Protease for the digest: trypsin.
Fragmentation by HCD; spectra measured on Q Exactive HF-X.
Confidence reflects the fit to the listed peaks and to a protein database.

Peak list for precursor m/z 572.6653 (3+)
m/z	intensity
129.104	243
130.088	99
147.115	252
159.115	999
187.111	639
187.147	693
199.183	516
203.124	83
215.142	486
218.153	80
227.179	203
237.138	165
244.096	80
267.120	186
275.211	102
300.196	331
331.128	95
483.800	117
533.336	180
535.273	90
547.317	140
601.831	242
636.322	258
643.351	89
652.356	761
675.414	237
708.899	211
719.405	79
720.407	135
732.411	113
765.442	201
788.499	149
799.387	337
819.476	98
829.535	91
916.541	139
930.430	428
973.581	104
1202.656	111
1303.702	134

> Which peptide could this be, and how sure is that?
SVLITGGN[Deamidated]GQLGTELKK
Confidence: 95%
Alternative assignments: -

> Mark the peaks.
- a2, 159.12
- y13^2, 652.36
- int(IT-CO), 187.15
- b2, 187.11
- int(LI-CO), 199.18
- int(IT), 215.14
- b3, 300.20
- y1, 147.12
- y1-H2O, 129.10
- y12^2, 601.83
- y6, 675.41
- y14^2, 708.90
- int(LI), 227.18
- y15^2, 765.44
- y7, 788.50
- y13, 1303.70
- y12, 1202.66
- y9, 973.58
- y2, 275.21
- y1-NH3, 130.09
- int(TGGN[Deamidated]), 331.13
- y13-H2O^2, 643.35

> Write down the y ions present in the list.
y1, y2, y6, y7, y9, y12, y13, y14 and y15.